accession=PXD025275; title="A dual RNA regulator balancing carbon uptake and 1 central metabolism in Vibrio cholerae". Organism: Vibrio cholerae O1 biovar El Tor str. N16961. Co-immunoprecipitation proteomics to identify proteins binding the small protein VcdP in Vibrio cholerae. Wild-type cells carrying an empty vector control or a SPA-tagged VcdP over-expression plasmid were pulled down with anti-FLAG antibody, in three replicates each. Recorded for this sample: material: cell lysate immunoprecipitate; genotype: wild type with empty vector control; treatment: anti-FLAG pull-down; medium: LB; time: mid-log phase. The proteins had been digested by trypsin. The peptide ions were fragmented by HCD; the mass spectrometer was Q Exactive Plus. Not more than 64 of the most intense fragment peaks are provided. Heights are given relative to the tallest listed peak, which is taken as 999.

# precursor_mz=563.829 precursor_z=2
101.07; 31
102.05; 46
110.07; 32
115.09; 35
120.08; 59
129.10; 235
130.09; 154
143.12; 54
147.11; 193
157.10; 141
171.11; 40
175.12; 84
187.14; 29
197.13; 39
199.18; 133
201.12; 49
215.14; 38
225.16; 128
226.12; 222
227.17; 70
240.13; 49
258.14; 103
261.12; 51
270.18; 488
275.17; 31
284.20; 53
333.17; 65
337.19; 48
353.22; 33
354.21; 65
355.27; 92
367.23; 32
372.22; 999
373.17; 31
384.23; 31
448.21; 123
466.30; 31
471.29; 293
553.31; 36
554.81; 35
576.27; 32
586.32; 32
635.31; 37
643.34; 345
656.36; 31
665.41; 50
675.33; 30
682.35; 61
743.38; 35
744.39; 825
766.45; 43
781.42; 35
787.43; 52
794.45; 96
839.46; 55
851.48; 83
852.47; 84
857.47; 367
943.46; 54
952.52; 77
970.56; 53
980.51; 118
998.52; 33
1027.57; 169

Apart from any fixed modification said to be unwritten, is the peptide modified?
No modifications to list.

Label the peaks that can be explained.
147.11 is y1+; 275.17 is y2+; 372.22 is y3+; 471.29 is y4+; 586.32 is y5+; 643.34 is y6+; 744.39 is y7+; 857.47 is y8+; 970.56 is y9+; 1027.57 is y10+; 157.10 is b2+; 270.18 is b3+; 656.36 is b7+; 130.09 is y1-NH3+; 258.14 is y2-NH3+; 354.21 is y3-H2O+; 839.46 is y8-H2O+; 466.30 is b5-H2O+; 129.10 is a2+; 143.12 is internal GL-CO; 171.11 is internal GL; 187.14 is internal LT-CO; 197.13 is internal VP; 199.18 is internal LL-CO; 215.14 is internal LT; 226.12 is internal PQ; 227.17 is internal LL; 284.20 is internal GLL; 373.17 is internal TGDV; 101.07 is Q immonium

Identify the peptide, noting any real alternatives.
VGLLTGDVPQK, probability 0.99